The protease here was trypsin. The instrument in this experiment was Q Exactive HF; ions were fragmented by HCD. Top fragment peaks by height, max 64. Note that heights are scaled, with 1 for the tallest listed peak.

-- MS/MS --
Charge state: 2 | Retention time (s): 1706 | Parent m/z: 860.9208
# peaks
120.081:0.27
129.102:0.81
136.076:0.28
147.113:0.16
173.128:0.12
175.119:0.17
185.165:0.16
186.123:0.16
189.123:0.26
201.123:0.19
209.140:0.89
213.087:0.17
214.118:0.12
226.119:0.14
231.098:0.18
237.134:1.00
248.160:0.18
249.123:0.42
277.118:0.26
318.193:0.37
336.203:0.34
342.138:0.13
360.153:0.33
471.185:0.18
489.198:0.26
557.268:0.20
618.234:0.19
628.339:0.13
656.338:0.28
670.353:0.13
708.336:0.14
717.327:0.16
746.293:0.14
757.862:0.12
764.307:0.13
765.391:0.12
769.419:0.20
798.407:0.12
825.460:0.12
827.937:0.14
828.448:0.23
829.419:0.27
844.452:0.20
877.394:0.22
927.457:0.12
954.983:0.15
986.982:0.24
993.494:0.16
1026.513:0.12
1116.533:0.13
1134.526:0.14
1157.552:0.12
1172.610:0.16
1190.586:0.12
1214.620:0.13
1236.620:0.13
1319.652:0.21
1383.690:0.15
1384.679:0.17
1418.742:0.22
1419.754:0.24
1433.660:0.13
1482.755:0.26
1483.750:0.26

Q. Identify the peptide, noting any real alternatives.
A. EFTEEQLKEGQNVIG (prob. 0.99)

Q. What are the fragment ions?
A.
a2: 249.123
b3-H2O: 360.153
immonium F: 120.081
b4-H2O: 489.198
y2: 189.123
b2: 277.118
b7: 877.394
y8: 844.452
b5-H2O: 618.234
b12 2+: 717.327
b6-H2O: 746.293
b12-H2O 2+: 708.336
b9: 1134.526
y11: 1214.620
b9-H2O: 1116.533
b12: 1433.660
b6: 764.307
b13-H2O 2+: 757.862

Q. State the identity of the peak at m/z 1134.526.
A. Ion b9 is the peak at m/z 1134.526: the first 9 residues (EFTEEQLKE), charge 1+.

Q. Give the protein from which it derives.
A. Transgelin (PMEA_00009078, A0AAU9WPK0, Pocillopora meandrina), residues 164 to 178.